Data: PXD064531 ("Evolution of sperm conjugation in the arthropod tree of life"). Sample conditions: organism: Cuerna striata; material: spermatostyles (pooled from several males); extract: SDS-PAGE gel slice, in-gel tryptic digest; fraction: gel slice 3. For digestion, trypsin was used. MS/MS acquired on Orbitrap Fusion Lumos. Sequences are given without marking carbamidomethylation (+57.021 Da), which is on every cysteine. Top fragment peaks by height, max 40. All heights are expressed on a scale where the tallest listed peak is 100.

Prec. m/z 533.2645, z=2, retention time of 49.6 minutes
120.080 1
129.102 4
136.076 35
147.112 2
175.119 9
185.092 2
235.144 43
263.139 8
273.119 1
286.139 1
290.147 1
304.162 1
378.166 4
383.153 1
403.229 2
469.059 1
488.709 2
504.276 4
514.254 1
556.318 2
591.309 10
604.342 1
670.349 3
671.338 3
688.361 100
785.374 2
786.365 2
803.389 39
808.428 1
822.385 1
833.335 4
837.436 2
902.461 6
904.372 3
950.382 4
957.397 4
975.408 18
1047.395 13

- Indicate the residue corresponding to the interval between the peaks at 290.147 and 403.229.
  A residue mass of 113.084, that of leucine or isoleucine (L/I), matches the observed gap of 113.082.

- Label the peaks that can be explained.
  175.119 (y1), 290.147 (y2), 403.229 (y3), 504.276 (y4), 591.309 (y5), 688.361 (y6), 803.389 (y7), 902.461 (y8), 263.139 (b2), 378.166 (b3), 273.119 (y2-NH3), 670.349 (y6-H2O), 671.338 (y6-NH3), 785.374 (y7-H2O), 786.365 (y7-NH3), 235.144 (a2), 185.092 (internal-PS), 286.139 (internal-PST), 514.254 (internal-PSTIN[Deamidated]), 136.076 (imm(Y))

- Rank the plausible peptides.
  YVDPSTIN[Deamidated]R
Certainty: 0.99
Other possibilities: none

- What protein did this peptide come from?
  SCP domain-containing protein (g.12577, A0A1B6F5I8, Cuerna arida), residues 163 to 171.

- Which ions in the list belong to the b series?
  b2 and b3.